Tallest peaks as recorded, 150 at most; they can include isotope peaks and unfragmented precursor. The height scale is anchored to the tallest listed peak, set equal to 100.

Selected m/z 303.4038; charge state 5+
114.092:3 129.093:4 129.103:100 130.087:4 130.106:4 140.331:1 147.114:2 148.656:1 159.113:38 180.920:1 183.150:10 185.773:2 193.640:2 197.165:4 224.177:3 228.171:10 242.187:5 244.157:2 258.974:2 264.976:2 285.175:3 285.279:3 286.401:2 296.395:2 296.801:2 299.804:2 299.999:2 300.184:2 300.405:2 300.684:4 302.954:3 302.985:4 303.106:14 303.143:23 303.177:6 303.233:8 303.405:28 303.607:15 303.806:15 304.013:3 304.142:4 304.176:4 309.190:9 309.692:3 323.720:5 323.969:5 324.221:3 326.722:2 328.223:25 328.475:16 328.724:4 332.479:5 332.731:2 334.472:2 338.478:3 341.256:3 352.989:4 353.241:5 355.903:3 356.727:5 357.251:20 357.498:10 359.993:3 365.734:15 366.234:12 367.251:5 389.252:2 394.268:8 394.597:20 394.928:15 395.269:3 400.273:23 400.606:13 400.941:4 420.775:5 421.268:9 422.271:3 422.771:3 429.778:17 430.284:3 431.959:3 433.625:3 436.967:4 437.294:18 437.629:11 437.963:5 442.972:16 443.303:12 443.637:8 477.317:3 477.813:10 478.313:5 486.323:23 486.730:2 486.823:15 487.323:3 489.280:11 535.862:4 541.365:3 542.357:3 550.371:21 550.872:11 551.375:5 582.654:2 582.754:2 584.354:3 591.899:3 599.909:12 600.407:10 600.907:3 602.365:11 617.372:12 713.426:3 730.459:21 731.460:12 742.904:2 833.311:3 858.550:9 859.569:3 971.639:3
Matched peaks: 129.103 [y1-H2O] | 130.087 [y1-NH3] | 130.106 [y1-H2O M+1] | 147.114 [y1] | 159.113 [a2] | 228.171 [internal VK] | 242.187 [internal KI] | 244.157 [y6+++] | 299.804 [p-H2O^5] | 299.999 [p-NH3^5] | 300.184 [y5-H2O++] | 303.405 [p^5] | 303.607 [p^5 M+1] | 303.806 [p^5 M+2] | 309.190 [y5++] | 309.692 [y5++ M+1] | 328.223 [b6++] | 328.724 [b6++ M+1] | 341.256 [internal VKI] | 356.727 [y6-H2O++] | 365.734 [y6++] | 366.234 [y6++ M+1] | 367.251 [y9+++] | 400.273 [y10+++] | 400.606 [y10+++ M+1] | 400.941 [y10+++ M+2] | 420.775 [y7-H2O++] | 421.268 [y7-NH3++] | 429.778 [y7++] | 430.284 [y7++ M+1] | 442.972 [y11+++] | 443.303 [y11+++ M+1] | 443.637 [y11+++ M+2] | 477.317 [y8-H2O++] | 477.813 [y8-NH3++] | 478.313 [y8-NH3++ M+1] | 486.323 [y8++] | 486.823 [y8++ M+1] | 487.323 [y8++ M+2] | 541.365 [y9-H2O++] | 542.357 [b5] | 550.371 [y9++] | 550.872 [y9++ M+1] | 551.375 [y9++ M+2] | 599.909 [y10++] | 600.407 [y10++ M+1] | 600.907 [y10++ M+2] | 617.372 [y5] | 713.426 [y6-NH3] | 730.459 [y6] | 731.460 [y6 M+1] | 858.550 [y7] | 971.639 [y8]
Likeliest peptide: SVKVKIKLGRKEK
Certainty: very strong, 99%
Formula: C68H129N21O17; Calculated monoisotopic mass: 1511.9875 Da; Error: -3.2 ppm; Explained intensity: 63%; Backbone bonds with an ion: 8 of 12; Taxon: Homo sapiens; Observed mass: 1511.983 Da

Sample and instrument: The sample comes from Homo sapiens. The protease here was trypsin. The fragments were produced by HCD.